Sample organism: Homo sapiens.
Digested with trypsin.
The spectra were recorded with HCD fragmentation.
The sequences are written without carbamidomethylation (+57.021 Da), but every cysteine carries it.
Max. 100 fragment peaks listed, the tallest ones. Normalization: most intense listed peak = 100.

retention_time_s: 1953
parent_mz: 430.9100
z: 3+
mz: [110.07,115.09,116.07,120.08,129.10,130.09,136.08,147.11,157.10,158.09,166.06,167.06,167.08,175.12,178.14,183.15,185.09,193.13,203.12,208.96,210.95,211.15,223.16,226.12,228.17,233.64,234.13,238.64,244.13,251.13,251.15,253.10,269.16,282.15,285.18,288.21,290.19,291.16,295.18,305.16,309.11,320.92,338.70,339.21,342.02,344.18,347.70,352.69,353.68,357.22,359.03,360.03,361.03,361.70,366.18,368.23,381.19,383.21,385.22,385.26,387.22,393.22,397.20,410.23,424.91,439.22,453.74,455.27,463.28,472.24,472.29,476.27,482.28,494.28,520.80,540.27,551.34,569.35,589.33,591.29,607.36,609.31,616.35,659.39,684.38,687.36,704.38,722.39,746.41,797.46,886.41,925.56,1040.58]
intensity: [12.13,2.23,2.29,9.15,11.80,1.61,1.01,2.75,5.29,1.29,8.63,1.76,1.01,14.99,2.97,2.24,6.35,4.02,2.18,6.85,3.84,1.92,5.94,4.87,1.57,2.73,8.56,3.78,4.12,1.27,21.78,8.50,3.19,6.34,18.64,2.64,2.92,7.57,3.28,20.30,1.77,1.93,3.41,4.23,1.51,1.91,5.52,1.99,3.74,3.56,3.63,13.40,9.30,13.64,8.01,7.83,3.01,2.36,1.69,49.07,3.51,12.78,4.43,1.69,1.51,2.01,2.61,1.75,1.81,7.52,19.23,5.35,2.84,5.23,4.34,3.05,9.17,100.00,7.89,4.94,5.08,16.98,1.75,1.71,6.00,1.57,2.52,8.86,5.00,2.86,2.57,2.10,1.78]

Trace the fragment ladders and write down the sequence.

The neutral mass of the precursor (m/z 430.9100, 3+) is 1289.708 Da.

y fragments, read from the C-terminus, starting with one water and one proton (19.018):
y1 175.12: +156.10 = R
y2 288.21: +113.09 = L/I
y3 385.26: +97.05 = P
y4 472.29: +87.03 = S
y5 569.35: +97.06 = P
y6 684.38: +115.03 = D
y7 797.46: +113.08 = L/I
y8 925.56: +128.10 = K
y9 1040.58: +115.02 = D
What is left from the last y ion to MH+: 250.14 = a gap (could be H + L/I, in either order)

We read the b series from the N-terminus, starting from a proton (1.007):
b2 251.15: +250.14 = a gap (could be H + L/I, in either order)
b3 366.18: +115.03 = D
b4 494.28: +128.10 = K
b5 607.36: +113.08 = L/I
b6 722.39: +115.03 = D

The steps fix [gap 250.14]DKLDPSPLR, where a mass stands for residues that they leave open. L is written for L/I.

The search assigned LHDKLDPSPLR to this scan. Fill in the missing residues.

LH accounts for the 250.14 gap (calc. 250.143).
Whole peptide: calculated 1289.709 Da, measured 1289.708.

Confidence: high
Peak assignments: 110.07 [Imm-H], 157.10 [int(PS-CO)], 158.09 [y1-NH3], 167.08 [int(PS-H2O)], 175.12 [y1], 183.15 [int(PL-CO)], 185.09 [int(PS)], 193.13 [y3^2+], 211.15 [int(PL)], 223.16 [a2], 238.64 [b4-H2O^2+], 244.13 [int(DK)], 251.15 [b2], 253.10 [int(HD)], 285.18 [y5^2+], 288.21 [y2], 295.18 [b5-H2O^2+], 352.69 [b6-H2O^2+], 357.22 [int(DKL)], 361.70 [b6^2+], 366.18 [b3], 368.23 [y3-NH3], 381.19 [int(HDK)], 385.26 [y3], 393.22 [y10^3+], 410.23 [b7^2+], 424.91 [prec-H2O^3+], 453.74 [b8^2+], 455.27 [y4-NH3], 463.28 [y8^2+], 472.24 [int(DKLD)], 472.29 [y4], 476.27 [b4-H2O], 494.28 [b4], 520.80 [y9^2+], 551.34 [y5-H2O], 569.35 [y5], 607.36 [b5], 684.38 [y6], 704.38 [b6-H2O], 722.39 [b6], 797.46 [y7], 925.56 [y8], 1040.58 [y9]